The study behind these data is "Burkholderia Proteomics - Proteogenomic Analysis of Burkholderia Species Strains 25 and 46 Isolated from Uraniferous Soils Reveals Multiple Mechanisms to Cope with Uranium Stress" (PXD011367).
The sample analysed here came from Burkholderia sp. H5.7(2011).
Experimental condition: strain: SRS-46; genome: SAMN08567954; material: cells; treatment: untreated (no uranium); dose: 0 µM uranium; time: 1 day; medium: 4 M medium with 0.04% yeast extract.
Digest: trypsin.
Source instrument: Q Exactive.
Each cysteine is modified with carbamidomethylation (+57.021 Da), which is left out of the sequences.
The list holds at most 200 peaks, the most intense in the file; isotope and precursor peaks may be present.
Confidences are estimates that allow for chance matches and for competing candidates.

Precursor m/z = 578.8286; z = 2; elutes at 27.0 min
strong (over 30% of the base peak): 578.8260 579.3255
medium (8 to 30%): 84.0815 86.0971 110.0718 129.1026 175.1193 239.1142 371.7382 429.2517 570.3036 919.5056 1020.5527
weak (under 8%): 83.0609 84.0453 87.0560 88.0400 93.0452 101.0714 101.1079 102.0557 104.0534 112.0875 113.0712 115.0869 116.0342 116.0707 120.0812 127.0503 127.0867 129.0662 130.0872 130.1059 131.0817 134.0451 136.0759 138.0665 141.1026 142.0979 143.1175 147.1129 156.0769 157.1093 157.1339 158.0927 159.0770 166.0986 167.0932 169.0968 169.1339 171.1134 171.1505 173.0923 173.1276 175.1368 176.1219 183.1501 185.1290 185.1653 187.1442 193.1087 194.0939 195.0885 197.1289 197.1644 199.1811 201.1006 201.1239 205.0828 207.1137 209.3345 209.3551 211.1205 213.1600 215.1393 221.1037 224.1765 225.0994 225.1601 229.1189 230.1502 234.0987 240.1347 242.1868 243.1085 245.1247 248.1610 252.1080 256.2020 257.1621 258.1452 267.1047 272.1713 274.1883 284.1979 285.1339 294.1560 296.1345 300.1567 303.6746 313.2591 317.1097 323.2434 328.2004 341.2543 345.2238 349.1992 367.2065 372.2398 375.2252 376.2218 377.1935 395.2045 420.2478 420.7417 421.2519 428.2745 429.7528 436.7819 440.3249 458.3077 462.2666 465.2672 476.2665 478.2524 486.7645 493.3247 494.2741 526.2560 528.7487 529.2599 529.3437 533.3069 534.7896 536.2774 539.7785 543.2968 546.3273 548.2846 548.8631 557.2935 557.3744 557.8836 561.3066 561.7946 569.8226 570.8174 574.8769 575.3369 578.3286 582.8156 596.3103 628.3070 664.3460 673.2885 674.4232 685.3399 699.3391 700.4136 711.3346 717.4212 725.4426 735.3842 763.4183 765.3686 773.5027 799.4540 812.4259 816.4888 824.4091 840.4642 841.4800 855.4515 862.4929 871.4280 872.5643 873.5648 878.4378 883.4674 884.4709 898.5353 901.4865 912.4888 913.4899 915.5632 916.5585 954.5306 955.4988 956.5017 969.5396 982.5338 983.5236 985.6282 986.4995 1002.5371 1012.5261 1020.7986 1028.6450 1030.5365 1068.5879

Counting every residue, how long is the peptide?
The peptide is 11 residues long.

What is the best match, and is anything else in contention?
1) ALDDGRALAVR (0.99)

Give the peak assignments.
m/z 86.0971: immonium L/I
m/z 88.0400: immonium D
m/z 112.0875: immonium R-17
m/z 157.1093: y1-18
m/z 157.1339: a2
m/z 158.0927: y1-17
m/z 175.1193: y1
m/z 176.1219: y1 iso1
m/z 185.1290: b2
m/z 257.1621: y2-17
m/z 274.1883: y2
m/z 284.1979: int. LAV
m/z 300.1567: b3
m/z 328.2004: y3-17
m/z 345.2238: y3
m/z 371.7382: y7^2+
m/z 372.2398: y7^2+ iso1
m/z 420.2478: y8-18^2+
m/z 420.7417: y8-17^2+
m/z 429.2517: y8^2+
m/z 429.7528: y8^2+ iso1
m/z 458.3077: y4
m/z 478.2524: y9-17^2+
m/z 486.7645: y9^2+
m/z 529.3437: y5
m/z 534.7896: y10-17^2+
m/z 569.8226: parent-18^2+
m/z 578.8260: parent^2+
m/z 579.3255: parent^2+ iso1
m/z 628.3070: b6
m/z 699.3391: b7
m/z 725.4426: y7-17
m/z 812.4259: b8
m/z 840.4642: y8-17
m/z 883.4674: b9
m/z 884.4709: b9 iso1
m/z 955.4988: y9-17
m/z 956.5017: y9-17 iso1
m/z 982.5338: b10
m/z 1068.5879: y10-17